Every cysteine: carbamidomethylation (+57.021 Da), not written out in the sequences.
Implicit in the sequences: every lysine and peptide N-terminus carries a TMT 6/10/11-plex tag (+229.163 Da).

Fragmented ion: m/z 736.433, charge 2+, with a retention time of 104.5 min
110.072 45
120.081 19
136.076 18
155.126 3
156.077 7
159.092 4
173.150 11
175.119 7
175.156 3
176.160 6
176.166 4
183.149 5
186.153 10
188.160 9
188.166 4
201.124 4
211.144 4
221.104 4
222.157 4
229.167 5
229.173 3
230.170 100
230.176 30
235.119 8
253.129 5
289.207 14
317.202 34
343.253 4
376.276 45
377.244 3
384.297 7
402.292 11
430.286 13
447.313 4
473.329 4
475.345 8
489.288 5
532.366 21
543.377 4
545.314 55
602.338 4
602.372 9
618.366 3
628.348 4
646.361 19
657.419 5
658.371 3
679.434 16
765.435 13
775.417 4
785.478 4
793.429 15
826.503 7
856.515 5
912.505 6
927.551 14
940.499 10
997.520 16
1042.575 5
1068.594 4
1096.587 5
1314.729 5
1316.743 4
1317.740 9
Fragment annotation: 376.276 [y1]; 475.345 [y2]; 532.366 [y3]; 679.434 [y4]; 826.503 [y5]; 927.551 [y6]; 1042.575 [y7]; 317.202 [b1]; 430.286 [b2]; 545.314 [b3]; 646.361 [b4]; 793.429 [b5]; 940.499 [b6]; 997.520 [b7]; 1096.587 [b8]; 628.348 [b4-H2O]; 775.417 [b5-H2O]; 289.207 [a1]; 402.292 [a2]; 618.366 [a4]; 765.435 [a5]; 912.505 [a6]; 1068.594 [a8]; 120.081 [imm. F]; 230.170 [cleaved tag]
Best hit: SIDTFFGVK
Confidence: confident, 99%
Molecular formula: C64[13C]8H112N12[15N]2O18 | Explained intensity: 62% | Backbone bonds with an ion: 8 of 8 | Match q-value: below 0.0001 | From protein: Ribonuclease H2 subunit B (RNASEH2B, Q5TBB1) | Taxon: Homo sapiens | Precursor neutral mass: 1470.851 Da | Order not fixed by the main ion series: none

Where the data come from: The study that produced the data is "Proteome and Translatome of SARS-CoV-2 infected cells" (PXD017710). This sample is of Homo sapiens origin. Methanol/chloroform precipitation, urea lysis, LysC/trypsin digestion, C18 SepPak desalting, TMT labelling, pooling, high-pH reversed-phase fractionation (8 fractions); Q Exactive HF. Sample details: run type: fraction series; material: cells; fraction: 7. Digestion: trypsin. Instrument: Q Exactive HF, HCD.